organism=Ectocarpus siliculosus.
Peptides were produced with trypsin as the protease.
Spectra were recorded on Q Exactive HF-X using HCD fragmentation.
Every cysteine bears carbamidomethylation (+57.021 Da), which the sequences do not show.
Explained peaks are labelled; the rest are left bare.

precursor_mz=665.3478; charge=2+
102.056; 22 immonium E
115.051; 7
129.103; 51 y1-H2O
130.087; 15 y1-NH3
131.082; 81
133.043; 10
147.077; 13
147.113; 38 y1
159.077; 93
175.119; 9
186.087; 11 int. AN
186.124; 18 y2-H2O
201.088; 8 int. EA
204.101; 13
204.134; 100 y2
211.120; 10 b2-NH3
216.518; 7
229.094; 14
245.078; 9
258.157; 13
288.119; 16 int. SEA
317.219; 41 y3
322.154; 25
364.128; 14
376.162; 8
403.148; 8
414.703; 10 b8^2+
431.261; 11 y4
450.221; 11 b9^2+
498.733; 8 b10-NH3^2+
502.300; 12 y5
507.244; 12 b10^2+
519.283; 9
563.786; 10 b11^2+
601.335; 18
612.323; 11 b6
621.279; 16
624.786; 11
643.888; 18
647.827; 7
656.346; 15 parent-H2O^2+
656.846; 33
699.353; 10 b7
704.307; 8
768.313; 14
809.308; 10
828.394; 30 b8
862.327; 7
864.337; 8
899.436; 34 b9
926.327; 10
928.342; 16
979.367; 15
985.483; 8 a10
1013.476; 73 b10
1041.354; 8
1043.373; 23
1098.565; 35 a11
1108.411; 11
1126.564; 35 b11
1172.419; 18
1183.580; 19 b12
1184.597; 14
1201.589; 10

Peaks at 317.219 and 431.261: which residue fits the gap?
Measured gap 114.042 versus residue mass 114.043: a match to asparagine (N).

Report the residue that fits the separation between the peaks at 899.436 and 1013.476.
Difference 114.040, in line with asparagine (N) (residue mass 114.043).

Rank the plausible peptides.
ARAQANSEANLGK, high

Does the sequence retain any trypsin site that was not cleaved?
The enzyme failed to cut after R2, giving a count of 1.

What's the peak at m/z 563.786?
The ion b11^2+ gives the peak at m/z 563.786; it corresponds to the first 11 residues (ARAQANSEANL), charge 2+.

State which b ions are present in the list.
b6, b7, b8, b9, b10, b11 and b12.

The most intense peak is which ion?
The ion y2 gives the peak at m/z 204.134; it corresponds to the last 2 residues (GK), charge 1+.